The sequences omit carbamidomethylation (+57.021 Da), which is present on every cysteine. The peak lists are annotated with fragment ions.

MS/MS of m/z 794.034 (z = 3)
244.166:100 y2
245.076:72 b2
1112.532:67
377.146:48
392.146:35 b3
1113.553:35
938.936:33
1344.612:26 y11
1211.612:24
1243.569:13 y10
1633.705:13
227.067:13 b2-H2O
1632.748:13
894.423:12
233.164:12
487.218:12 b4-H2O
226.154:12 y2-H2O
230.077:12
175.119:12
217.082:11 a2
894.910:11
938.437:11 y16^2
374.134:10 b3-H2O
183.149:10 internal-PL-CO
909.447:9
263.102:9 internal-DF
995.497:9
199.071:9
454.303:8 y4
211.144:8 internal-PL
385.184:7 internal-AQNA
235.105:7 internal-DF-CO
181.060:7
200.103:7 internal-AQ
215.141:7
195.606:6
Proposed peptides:
* EDFLAQNAFTEHDFTCPLPK, probability 90%
Mods: only the fixed ones | Calculated monoisotopic mass: 2379.0841 Da | Share of listed intensity explained: 52% | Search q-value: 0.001 | Protein: H(+)-transporting two-sector ATPase (VAT2, B8CBV3) | Precursor neutral mass: 2379.080 Da | Order not fixed by the main ion series: E1-D2, A5-F9, E11-C16, P17-L18, P19-K20

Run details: Recorded for this sample: organism: Thalassiosira pseudonana; strain: CCMP1335; material: whole cells; treatment: cobalt added (no zinc); time: log phase; medium: EDTA-buffered trace metal seawater medium. Digestion was done with trypsin. Instrument | Q Exactive.